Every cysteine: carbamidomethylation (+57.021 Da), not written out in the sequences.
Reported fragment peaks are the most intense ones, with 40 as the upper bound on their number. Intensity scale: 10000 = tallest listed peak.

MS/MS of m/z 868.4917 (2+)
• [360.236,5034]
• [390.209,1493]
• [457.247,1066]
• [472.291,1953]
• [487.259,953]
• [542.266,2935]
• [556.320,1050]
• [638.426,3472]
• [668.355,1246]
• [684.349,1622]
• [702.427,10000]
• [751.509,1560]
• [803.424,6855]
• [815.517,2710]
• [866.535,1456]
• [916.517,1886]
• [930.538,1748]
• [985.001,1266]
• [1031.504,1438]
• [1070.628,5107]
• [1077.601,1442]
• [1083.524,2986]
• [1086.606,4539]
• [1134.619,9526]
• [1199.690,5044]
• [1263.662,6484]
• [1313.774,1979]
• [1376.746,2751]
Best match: VIFLEGFDIPLM(+15.99)VVK [99%]
Error: +3.4 ppm | Intensity explained: 54% | Neutral mass: 1734.969 Da | Residues whose order the peaks leave open: V1-F3, P10-K15
Fragment matches: 457.247: int(PLM(+15.99)V) | 556.320: int(PLM(+15.99)VV) | 638.426: y6-64 | 702.427: y6 | 751.509: y7-64 | 815.517: y7 | 866.535: y8-64 | 930.538: y8 | 1070.628: y10-64 | 1077.601: y9 | 1134.619: y10 | 1263.662: y11 | 1376.746: y12

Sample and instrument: The sample derives from Arabidopsis thaliana. The sample: material: rosette leaf, StrepTactin affinity eluate. Digested with trypsin. Instrument = Q Exactive.